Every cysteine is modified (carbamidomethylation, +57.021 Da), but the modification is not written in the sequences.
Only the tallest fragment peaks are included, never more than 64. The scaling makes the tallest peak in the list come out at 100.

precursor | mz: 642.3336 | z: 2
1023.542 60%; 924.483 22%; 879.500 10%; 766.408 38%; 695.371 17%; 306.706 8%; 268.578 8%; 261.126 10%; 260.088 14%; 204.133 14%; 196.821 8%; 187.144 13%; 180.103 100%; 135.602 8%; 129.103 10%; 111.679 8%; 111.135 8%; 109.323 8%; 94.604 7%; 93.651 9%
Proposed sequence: LM(ox)GSLAASSFVGK (90%)
Modifications: oxidation on M2 | Formula: C56H94N14O18S | Calculated monoisotopic mass: 1282.6591 Da | Cleavages seen: 5 of 12 | Precursor neutral mass: 1282.653 Da | Residues whose order the peaks leave open: L1-M2, G3-S4, A7-V11, G12-K13
Explained peaks: y1-H2O+ 129.103; y2+ 204.133; b2+ 261.126; y7+ 695.371; y8+ 766.408; y9+ 879.500; y11+ 1023.542

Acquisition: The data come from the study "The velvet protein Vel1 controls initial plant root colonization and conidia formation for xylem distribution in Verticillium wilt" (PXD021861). Species: Verticillium dahliae JR2. Proteins were cut into peptides with trypsin. Spectrometer: Q Exactive HF. Fragments with a clear isotope pattern were recalculated as singly charged ions.